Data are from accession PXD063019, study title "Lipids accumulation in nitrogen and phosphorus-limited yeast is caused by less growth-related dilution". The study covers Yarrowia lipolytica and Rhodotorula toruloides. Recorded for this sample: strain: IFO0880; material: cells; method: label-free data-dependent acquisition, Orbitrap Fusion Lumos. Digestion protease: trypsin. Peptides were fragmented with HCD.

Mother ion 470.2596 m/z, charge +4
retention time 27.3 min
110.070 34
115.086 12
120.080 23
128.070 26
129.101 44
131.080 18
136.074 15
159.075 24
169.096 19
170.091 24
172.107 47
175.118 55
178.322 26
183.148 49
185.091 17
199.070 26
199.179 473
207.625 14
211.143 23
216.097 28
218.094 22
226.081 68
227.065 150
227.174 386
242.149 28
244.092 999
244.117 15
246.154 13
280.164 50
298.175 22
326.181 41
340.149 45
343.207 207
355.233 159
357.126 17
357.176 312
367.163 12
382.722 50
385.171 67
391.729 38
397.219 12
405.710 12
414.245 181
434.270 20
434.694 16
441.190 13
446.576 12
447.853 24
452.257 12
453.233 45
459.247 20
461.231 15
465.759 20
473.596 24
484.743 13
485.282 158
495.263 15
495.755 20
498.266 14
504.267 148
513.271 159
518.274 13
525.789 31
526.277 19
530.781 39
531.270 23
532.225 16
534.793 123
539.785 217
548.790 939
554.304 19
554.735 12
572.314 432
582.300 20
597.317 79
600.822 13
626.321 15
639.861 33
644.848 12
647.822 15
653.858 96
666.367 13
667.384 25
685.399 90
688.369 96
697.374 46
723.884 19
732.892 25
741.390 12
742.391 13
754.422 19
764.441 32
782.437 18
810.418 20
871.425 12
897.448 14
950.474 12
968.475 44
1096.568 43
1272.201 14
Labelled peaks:
y1	175.12
y2	246.15
y3	343.21
y3^2	172.11
y4	414.25
y4^2	207.63
y5	485.28
y6	572.31
y7	685.40
y8^2	391.73
b7	754.42
b10^2	513.27
b11	1096.57
b11^2	548.79
b12^2	597.32
b13^2	653.86
b14^2	697.37
b15^2	732.89
y3-17	326.18
y4-17	397.22
y6-18	554.30
y7-18	667.38
y8-18	764.44
y8-18^2	382.72
b4-17	452.26
b10-18^2	504.27
b11-18^2	539.79
b13-18^2	644.85
b14-18^2	688.37
b15-18^2	723.88
parent-18^4	465.76
int(SA-28)	131.08
int(SA)	159.08
int(AP)	169.10
int(PL-28)	183.15
int(PS)	185.09
int(PL)	211.14
int(PLS-18)	280.16
int(PLS)	298.18
int(PSRPST)	626.32
What it could be:
#1 KPSRPSTPSSAPLSAAPAR	very high
Mods: none; Monoisotopic mass: 1877.0119 Da; Cleavages seen: 10 of 18; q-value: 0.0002; Measured neutral mass: 1877.009 Da